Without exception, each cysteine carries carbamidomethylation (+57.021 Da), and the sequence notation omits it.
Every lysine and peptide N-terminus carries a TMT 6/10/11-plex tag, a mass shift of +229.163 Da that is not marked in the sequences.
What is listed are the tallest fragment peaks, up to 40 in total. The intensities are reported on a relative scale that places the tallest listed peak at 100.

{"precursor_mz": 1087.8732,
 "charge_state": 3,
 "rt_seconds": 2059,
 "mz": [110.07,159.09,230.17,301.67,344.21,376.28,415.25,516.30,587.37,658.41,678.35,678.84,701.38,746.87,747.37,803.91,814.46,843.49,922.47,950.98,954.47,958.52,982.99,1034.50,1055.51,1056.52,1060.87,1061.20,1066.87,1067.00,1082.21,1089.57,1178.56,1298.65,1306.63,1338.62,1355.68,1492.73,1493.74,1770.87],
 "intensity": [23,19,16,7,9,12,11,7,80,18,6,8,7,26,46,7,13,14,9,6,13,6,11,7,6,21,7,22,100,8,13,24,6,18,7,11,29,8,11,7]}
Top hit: NATGQIM(+15.99)TSYGTWIHGPNEDNAAPGGK
Probability: 0.99
Runners-up: nothing close
Modified residues: oxidation on M7; Formula: C135[13C]8H219N37[15N]2O46S; Precursor error: +1.6 ppm; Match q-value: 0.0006; Measured neutral mass: 3260.598 Da; Residues the ladder does not order: G4-Q5, M7-I14, P17-E19, N21-A22, P24-G26
Identified fragments: 587.37 [y4], 747.37 [y13(2+)+i], 1355.68 [y12], 746.87 [y13(2+)], 110.07 [imm. H], 159.09 [imm. W], 658.41 [y5], 1298.65 [y11], 230.17 [tag ion], 843.49 [y7], 814.46 [b6], 376.28 [y1], 415.25 [b2], 1493.74 [y13+i], 344.21 [b1], 678.84 [y12(2+)+i], 1492.73 [y13], 516.30 [b3], 701.38 [b5], 958.52 [y8], 678.35 [y12(2+)]

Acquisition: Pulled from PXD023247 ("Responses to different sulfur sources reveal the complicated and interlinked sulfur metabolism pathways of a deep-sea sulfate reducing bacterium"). The material is from Oceanidesulfovibrio marinus. Sample conditions: run type: fraction series; strain: CS1; material: cells. Protease for the digest: trypsin. MS2 spectra: HCD, acquired on Q Exactive Plus.